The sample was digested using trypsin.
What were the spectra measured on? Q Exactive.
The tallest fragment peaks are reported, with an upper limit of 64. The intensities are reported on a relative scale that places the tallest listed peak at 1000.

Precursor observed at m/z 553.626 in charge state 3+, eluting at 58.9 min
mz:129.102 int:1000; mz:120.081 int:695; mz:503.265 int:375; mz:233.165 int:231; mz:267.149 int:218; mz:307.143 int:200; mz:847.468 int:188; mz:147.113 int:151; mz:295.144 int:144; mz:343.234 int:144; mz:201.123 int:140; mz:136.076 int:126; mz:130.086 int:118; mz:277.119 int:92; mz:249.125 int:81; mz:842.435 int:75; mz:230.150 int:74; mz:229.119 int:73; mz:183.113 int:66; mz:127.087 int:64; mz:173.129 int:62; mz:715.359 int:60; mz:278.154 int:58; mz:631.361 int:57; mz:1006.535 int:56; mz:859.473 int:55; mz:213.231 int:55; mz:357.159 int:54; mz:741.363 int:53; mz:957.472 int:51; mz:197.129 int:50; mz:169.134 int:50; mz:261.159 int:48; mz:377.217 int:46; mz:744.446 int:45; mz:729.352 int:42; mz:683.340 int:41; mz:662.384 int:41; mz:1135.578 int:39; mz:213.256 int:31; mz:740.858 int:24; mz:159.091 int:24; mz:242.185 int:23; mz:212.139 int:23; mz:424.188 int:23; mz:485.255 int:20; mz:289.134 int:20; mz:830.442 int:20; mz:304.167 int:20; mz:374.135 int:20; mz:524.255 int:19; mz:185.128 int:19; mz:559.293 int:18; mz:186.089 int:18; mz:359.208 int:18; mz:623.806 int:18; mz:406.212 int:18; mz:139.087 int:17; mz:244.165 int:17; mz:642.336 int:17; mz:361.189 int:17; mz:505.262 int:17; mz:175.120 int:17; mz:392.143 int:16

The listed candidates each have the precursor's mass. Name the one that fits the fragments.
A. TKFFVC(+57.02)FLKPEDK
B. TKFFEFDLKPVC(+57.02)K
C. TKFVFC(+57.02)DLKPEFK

B: TKFFEFDLKPVC(+57.02)K.

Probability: 99%
Peak labels:
m/z 120.081: immonium F
m/z 129.102: y1-H2O
m/z 130.086: y1-NH3
m/z 147.113: y1
m/z 212.139: b2-H2O
m/z 230.150: b2
m/z 289.134: y2-H2O
m/z 307.143: y2
m/z 357.159: internal PVC(+57.02)
m/z 359.208: b3-H2O
m/z 374.135: internal EFD-H2O
m/z 377.217: b3
m/z 392.143: internal EFD
m/z 406.212: y3
m/z 424.188: internal FFE
m/z 485.255: y4-H2O
m/z 503.265: y4
m/z 559.293: y9-H2O++
m/z 631.361: y5
m/z 715.359: y11++
m/z 744.446: y6
m/z 842.435: y7-NH3
m/z 859.473: y7
m/z 1006.535: y8
m/z 1135.578: y9